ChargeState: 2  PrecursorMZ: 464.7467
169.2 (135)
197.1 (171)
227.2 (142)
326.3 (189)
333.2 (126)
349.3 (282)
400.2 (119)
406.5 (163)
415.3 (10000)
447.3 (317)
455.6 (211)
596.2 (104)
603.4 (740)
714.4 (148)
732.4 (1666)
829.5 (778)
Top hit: VPEGVNWK
P(correct): 0.99
Modified residues: none; Elemental formula: C43H65N11O12; Precursor error: -2.8 ppm; Intensity explained: 92%; Cleavages seen: 5 of 7; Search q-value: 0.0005
What each peak is: 169.2 a2, 333.2 y2, 415.3 y7(2+), 447.3 y3, 455.6 precursor-H2O(2+), 603.4 y5, 714.4 y6-H2O, 732.4 y6, 829.5 y7

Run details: The origin of the sample is Magallana gigas. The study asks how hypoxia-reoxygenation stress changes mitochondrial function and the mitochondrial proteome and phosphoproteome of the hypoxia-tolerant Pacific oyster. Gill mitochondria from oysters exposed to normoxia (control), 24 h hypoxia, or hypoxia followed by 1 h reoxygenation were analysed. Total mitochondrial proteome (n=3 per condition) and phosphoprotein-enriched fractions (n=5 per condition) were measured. Recorded for this sample: material: gill mitochondria. The proteins underwent trypsin digestion. The technique used to fragment the peptides was CID. The fragment scans are low resolution (about ±0.5 m/z).